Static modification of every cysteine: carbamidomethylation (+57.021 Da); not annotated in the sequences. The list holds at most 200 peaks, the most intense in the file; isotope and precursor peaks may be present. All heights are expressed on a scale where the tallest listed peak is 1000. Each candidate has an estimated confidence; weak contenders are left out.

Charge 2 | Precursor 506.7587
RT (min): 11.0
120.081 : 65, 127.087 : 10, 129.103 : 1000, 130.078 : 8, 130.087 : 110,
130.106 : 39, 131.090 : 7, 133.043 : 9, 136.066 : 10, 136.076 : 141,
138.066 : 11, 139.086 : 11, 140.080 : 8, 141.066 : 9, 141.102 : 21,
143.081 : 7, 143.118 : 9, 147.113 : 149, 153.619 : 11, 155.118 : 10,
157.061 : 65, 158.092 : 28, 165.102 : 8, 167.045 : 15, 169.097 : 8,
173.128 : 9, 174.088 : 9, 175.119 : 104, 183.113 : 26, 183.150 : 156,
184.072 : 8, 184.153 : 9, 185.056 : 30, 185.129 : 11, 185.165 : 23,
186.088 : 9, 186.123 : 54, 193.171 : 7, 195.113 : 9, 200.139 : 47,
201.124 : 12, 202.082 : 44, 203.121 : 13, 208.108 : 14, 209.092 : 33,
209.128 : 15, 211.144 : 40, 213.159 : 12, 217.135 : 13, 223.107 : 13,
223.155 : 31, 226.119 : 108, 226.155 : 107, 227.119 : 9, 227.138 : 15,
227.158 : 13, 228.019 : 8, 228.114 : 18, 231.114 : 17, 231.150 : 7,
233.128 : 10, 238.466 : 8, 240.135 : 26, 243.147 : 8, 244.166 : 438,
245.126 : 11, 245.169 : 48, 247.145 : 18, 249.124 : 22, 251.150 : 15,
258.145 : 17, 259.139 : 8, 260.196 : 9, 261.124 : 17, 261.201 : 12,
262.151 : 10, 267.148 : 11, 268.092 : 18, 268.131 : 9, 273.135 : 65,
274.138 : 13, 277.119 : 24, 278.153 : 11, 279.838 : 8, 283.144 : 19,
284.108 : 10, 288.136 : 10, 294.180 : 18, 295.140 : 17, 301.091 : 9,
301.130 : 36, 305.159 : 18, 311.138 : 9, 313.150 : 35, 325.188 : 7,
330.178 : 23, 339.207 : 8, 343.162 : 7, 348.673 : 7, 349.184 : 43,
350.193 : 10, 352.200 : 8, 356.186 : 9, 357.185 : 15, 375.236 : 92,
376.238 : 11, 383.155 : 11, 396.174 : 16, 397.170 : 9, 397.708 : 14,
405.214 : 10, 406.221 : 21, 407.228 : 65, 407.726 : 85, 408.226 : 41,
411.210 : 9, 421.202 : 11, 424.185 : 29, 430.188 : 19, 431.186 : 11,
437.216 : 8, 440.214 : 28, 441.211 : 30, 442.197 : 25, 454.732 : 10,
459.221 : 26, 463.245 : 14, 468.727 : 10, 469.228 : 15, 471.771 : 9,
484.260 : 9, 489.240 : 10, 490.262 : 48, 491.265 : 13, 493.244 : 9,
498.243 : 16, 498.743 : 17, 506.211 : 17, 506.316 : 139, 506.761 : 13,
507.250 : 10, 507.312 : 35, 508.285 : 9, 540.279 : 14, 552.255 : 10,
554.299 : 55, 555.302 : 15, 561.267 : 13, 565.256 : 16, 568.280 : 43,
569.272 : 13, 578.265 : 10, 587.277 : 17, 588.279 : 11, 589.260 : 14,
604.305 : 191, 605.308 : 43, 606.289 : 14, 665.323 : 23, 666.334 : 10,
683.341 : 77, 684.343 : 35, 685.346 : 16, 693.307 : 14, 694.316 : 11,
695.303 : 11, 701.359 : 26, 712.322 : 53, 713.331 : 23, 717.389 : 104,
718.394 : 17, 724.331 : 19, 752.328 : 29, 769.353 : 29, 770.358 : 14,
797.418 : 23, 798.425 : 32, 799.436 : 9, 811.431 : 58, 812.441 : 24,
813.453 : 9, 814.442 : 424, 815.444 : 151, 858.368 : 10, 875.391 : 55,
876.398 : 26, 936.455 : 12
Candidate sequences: {"SNKEFYPK": "confident, 99%"}
Theoretical neutral mass: 1011.5025 Da
Precursor error: +0.3 ppm
Order not fixed by the main ion series: none
Annotated peaks:
m/z 120.081: Imm-F
m/z 129.103: y1-H2O+
m/z 130.087: y1-NH3+
m/z 130.106: y1-H2O+ isotope
m/z 131.090: y1-NH3+ isotope
m/z 136.076: Imm-Y
m/z 147.113: y1+
m/z 174.088: a2+
m/z 184.072: b2-H2O+
m/z 185.056: b2-NH3+
m/z 202.082: b2+
m/z 226.155: y2-H2O+
m/z 227.138: y2-NH3+
m/z 227.158: y2-H2O+ isotope
m/z 244.166: y2+
m/z 245.169: y2+ isotope
m/z 313.150: b3-NH3+
m/z 330.178: b3+
m/z 397.708: y6-NH3++
m/z 405.214: int KEF
m/z 406.221: y6++
m/z 407.228: y3+
m/z 441.211: b4-H2O+
m/z 442.197: b4-NH3+
m/z 454.732: y7-NH3++
m/z 459.221: b4+
m/z 463.245: y7++
m/z 498.243: parent-NH3++
m/z 498.743: parent-NH3++ isotope
m/z 506.761: parent++
m/z 554.299: y4+
m/z 555.302: y4+ isotope
m/z 568.280: int KEFY
m/z 589.260: b5-NH3+
m/z 606.289: b5+
m/z 683.341: y5+
m/z 684.343: y5+ isotope
m/z 685.346: y5+ 2nd isotope
m/z 752.328: b6-NH3+
m/z 769.353: b6+
m/z 770.358: b6+ isotope
m/z 811.431: y6+
m/z 812.441: y6+ isotope

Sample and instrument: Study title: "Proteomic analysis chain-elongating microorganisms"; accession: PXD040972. Recorded for this sample: organism: Clostridium kluyveri-dominated enrichment culture; material: cell pellet; medium: mineral medium. For digestion, trypsin was used. Measured on Q Exactive (HCD).